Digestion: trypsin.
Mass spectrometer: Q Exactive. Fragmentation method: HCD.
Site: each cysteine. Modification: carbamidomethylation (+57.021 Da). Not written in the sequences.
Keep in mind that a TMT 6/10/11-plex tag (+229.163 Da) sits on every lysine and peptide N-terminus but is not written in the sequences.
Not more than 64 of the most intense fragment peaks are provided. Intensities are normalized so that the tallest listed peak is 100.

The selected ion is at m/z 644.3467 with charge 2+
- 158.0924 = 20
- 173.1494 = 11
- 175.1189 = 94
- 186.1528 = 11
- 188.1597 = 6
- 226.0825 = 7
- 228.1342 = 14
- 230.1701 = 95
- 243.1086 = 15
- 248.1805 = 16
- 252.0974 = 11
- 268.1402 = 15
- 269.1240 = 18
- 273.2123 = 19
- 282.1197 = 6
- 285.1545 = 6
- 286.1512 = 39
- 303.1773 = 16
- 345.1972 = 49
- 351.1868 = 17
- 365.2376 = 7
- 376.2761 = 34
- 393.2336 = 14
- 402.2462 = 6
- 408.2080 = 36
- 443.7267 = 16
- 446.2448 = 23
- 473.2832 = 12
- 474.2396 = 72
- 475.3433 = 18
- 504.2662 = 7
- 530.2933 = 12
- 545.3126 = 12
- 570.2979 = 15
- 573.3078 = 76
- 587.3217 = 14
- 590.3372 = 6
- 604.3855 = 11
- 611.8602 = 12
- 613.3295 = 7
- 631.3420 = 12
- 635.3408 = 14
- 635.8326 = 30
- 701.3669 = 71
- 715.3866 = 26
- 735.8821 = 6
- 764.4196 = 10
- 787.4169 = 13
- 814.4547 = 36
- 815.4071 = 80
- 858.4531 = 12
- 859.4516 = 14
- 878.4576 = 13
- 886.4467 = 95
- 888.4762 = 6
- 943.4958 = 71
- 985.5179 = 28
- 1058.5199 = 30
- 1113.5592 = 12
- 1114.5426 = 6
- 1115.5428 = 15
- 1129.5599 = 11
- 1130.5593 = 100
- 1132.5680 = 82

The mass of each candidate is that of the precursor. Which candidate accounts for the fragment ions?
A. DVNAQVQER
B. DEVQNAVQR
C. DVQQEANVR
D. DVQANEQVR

B - DEVQNAVQR. Totals of matched b and y ions: 4 for A, 15 for B, 4 for C and 6 for D.

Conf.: 99%
Ions assigned: 230.1701 is intact tag; 886.4467 is b6; 175.1189 is y1; 815.4071 is b5; 573.3078 is b3; 474.2396 is b2; 701.3669 is b4; 943.4958 is y8; 345.1972 is b1; 286.1512 is y2-NH3; 814.4547 is y7; 635.8326 is prec-NH3++; 985.5179 is b7; 715.3866 is y6; 446.2448 is a2; 158.0924 is y1-NH3; 303.1773 is y2; 243.1086 is int. QN; 570.2979 is y5-NH3; 228.1342 is int. VQ; 587.3217 is y5; 635.3408 is prec-H2O++; 787.4169 is a5; 545.3126 is a3; 473.2832 is y4; 858.4531 is a6; 285.1545 is int. NAV; 402.2462 is y3